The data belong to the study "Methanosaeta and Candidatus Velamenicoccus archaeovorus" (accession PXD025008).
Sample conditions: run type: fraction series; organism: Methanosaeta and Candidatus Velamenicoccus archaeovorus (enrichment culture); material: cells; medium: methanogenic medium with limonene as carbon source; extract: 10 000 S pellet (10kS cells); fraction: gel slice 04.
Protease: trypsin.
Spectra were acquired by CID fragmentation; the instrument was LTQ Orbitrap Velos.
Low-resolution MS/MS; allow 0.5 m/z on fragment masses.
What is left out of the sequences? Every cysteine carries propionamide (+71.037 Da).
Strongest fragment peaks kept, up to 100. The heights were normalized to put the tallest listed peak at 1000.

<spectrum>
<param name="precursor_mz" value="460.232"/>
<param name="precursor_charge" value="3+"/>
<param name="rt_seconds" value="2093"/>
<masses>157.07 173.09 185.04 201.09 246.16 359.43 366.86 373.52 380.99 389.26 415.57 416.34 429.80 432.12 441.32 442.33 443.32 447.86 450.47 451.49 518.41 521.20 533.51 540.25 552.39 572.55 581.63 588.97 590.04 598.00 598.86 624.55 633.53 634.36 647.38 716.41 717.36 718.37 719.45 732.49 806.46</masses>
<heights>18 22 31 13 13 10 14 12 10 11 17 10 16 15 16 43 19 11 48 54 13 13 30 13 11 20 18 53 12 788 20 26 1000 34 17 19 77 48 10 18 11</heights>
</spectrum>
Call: IAERFDEELEK
ID confidence: 99%
Formula: C60H95N15O22 | Calculated mass: 1377.6776 Da | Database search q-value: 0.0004 | Neutral mass: 1377.674 Da | Order not fixed by the main ion series: R4-K11
Matched peaks: 185.04 is b2, 442.33 is a4, 533.51 is y8²⁺, 588.97 is y9-H2O²⁺, 598.00 is y9²⁺, 624.55 is y10-H2O²⁺, 633.53 is y10²⁺